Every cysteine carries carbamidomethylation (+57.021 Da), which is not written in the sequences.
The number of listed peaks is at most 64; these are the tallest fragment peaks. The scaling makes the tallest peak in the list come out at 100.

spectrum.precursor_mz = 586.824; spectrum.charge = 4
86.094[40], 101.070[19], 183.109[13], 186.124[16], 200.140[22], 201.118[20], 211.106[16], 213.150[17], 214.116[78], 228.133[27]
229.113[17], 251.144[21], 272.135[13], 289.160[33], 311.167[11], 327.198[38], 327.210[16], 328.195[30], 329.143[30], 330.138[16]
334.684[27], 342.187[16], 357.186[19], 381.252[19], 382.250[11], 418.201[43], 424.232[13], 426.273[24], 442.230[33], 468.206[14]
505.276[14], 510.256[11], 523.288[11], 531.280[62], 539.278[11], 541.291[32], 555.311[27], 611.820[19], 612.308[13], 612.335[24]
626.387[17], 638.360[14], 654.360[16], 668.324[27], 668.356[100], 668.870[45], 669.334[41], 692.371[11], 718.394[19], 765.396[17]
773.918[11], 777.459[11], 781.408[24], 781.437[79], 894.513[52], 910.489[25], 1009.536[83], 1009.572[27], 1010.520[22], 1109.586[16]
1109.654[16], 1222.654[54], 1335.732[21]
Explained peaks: 668.356 [y5] | 1009.536 [y8] | 781.437 [y6] | 214.116 [b2] | 531.280 [y4] | 1222.654 [y10] | 894.513 [y7] | 418.201 [y3] | 86.094 [immonium L/I] | 327.198 [b3] | 442.230 [internal NIVD] | 289.160 [y2] | 541.291 [b5] | 329.143 [internal NVD] | 228.133 [internal NI] | 1009.572 [b9] | 334.684 [y5²⁺] | 910.489 [b8] | 426.273 [b4] | 200.140 [internal NI-CO] | 1335.732 [y11] | 101.070 [immonium Q] | 611.820 [y10²⁺] | 765.396 [b7-NH3] | 186.124 [a2] | 505.276 [y8²⁺] | 272.135 [y2-NH3] | 523.288 [b5-H2O]
Proposed peptide: VNIVDLQQVINVDLIHIENR
ID confidence: 99%
Lower-ranked matches: n/a
Modifications: none; Formula: C103H174N30O32; Calculated monoisotopic mass: 2343.2910 Da; Share of listed intensity explained: 62%; Protein: E3 UFM1-protein ligase 1 (UFL1, O94874); Protein's organism: Homo sapiens

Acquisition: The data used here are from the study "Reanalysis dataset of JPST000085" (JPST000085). The sample was obtained from Homo sapiens. The sample: strain: 585A1 induced pluripotent stem cell line; material: cells. Digestion: trypsin. The instrument in this experiment was TripleTOF 5600.